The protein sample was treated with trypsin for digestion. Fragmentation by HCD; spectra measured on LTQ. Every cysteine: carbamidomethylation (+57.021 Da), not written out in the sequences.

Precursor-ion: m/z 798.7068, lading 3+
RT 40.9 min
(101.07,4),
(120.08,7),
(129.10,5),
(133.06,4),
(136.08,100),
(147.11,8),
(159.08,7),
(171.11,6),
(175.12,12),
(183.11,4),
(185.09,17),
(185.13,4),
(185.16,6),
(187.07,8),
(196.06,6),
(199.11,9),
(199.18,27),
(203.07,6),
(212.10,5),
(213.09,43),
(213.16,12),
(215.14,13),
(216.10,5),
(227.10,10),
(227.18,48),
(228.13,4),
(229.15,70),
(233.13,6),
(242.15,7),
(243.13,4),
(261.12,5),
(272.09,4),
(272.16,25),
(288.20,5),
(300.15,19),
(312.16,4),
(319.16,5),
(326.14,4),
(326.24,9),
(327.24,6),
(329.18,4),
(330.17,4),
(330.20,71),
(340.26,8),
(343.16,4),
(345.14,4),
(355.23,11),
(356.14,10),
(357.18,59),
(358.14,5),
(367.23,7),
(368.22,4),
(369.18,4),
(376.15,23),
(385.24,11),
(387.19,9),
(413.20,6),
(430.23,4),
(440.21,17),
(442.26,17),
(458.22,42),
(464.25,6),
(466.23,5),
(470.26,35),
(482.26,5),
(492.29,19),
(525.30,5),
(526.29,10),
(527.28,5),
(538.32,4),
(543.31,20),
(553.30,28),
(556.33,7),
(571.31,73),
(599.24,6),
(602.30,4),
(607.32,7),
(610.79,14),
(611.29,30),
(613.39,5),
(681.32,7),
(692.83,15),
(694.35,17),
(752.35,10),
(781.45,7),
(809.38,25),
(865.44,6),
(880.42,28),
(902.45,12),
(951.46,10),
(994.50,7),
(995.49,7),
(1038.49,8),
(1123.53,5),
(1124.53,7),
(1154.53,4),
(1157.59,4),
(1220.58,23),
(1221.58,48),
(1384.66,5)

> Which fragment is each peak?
{"227.18": "b(2)", "880.42": "y(8)", "199.18": "a(2)", "809.38": "y(7)", "492.29": "y(4)", "694.35": "y(6)", "175.12": "y(1)", "951.46": "y(9)", "1038.49": "y(10)", "340.26": "b(3)", "120.08": "immonium F", "556.33": "b(5)", "607.32": "y(5)", "288.20": "y(2)", "538.32": "b(5)-H2O"}

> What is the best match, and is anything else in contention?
{"ILITDPNNSADSDSAADSDGFLR": 0.99}
Another precursor seems to contribute: DPYPEEIASQFGDK, 2+, precursor 798.36. Ions: y(1) 147.11, b(2) 213.09, y(3) 319.16, b(3) 376.15, y(4) 466.23, y(6) 681.32, y(7) 752.35, y(8) 865.44, y(10) 1123.53, y(11) 1220.58